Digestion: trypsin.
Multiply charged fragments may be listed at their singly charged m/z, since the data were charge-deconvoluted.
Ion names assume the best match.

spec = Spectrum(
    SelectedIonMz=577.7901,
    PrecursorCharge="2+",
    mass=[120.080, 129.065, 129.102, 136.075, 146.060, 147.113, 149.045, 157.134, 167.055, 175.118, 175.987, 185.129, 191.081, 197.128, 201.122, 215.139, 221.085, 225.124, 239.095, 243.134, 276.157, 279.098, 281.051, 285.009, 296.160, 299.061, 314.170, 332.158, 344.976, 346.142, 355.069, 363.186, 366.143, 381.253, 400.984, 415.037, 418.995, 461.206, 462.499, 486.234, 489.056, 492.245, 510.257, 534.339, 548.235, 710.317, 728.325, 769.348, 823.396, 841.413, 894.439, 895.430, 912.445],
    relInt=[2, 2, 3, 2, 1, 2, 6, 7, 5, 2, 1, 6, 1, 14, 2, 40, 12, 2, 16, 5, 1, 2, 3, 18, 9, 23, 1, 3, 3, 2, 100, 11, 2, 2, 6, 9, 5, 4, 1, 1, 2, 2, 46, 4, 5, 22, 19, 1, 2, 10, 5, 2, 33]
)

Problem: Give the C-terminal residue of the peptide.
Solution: K, lysine.

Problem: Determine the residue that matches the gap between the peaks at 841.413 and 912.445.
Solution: The residue mass of alanine (A) is 71.037, which matches the gap of 71.032.

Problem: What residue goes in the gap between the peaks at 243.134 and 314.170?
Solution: The difference is 71.036, which corresponds to alanine (A), residue mass 71.037.

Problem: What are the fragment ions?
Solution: 120.08 = Imm-F | 129.10 = y1-18 | 147.11 = y1 | 157.13 = int(IA-28) | 185.13 = int(IA) | 215.14 = a2 | 225.12 = b2-18 | 243.13 = b2 | 276.16 = y2 | 296.16 = b3-18 | 314.17 = b3 | 332.16 = int(LW(+31.99)) | 363.19 = y3 | 366.14 = int(W(+31.99)F) | 492.25 = y4-18 | 510.26 = y4 | 710.32 = y5-18 | 728.33 = y5 | 823.40 = y6-18 | 841.41 = y6 | 894.44 = y7-18 | 895.43 = y7-17 | 912.45 = y7

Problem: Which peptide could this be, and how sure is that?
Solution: EIALW(+31.99)FSEK (very likely)

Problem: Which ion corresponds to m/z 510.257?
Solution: The peak at m/z 510.257 comes from y4, that is, the last 4 residues (FSEK), charge 1+.

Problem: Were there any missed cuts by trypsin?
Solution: Zero missed sites.

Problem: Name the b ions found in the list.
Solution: b2 and b3.

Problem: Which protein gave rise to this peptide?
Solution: Nucleoside diphosphate kinase (LOC113492544, A0A7E5VC21, Trichoplusia ni), residues 153 to 161.